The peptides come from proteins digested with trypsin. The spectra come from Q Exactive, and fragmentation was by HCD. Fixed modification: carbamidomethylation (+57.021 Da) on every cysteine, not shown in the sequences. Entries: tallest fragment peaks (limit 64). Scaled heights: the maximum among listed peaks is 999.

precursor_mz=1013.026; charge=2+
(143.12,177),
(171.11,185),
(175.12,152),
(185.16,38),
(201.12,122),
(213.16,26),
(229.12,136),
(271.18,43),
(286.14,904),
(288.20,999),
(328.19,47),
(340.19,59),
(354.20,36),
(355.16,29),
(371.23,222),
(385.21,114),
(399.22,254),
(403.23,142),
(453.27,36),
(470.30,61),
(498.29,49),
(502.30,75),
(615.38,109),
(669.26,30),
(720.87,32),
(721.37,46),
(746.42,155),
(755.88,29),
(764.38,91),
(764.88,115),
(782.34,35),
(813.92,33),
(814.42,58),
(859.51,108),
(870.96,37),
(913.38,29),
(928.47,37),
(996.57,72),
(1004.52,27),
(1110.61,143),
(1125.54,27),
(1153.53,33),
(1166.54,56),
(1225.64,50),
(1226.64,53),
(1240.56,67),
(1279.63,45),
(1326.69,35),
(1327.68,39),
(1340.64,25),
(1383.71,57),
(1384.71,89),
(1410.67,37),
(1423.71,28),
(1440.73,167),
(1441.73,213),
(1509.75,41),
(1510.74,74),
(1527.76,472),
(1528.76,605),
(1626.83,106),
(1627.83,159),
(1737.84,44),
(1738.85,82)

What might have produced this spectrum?
1) GIDLVSGGTDNHLMLVDLR (prob. 99%)

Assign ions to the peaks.
288.20 = y2 | 286.14 = b3 | 1528.76 = y14 isotope | 1527.76 = y14 | 399.22 = b4 | 371.23 = a4 | 1441.73 = y13 isotope | 171.11 = b2 | 143.12 = a2 | 1440.73 = y13 | 1627.83 = y15 isotope | 746.42 = y6 | 175.12 = y1 | 1110.61 = y9 | 403.23 = y3 | 229.12 = internal-ID | 201.12 = internal-ID-CO | 764.88 = y14^2+ isotope | 615.38 = y5 | 859.51 = y7 | 1626.83 = y15 | 764.38 = y14^2+ | 1384.71 = y12 isotope | 1738.85 = b17 isotope | 502.30 = y4 | 1510.74 = y14-NH3 | 996.57 = y8 | 470.30 = a5 | 814.42 = y15^2+ isotope | 1383.71 = y12 | 1166.54 = b12 | 1226.64 = y10 isotope | 1225.64 = y10 | 498.29 = b5 | 328.19 = internal-DLV | 721.37 = y13^2+ isotope | 1279.63 = b13 | 1737.84 = b17 | 271.18 = y2-NH3 | 1509.75 = y14-H2O | 1327.68 = y11 isotope | 185.16 = internal-LV-CO | 1410.67 = b14 | 1326.69 = y11 | 813.92 = y15^2+ | 720.87 = y13^2+ | 1004.52 = precursor-NH3^2+ | 213.16 = internal-LV

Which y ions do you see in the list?
y1, y2, y3, y4, y5, y6, y7, y8, y9, y10, y11, y12, y13, y14 and y15.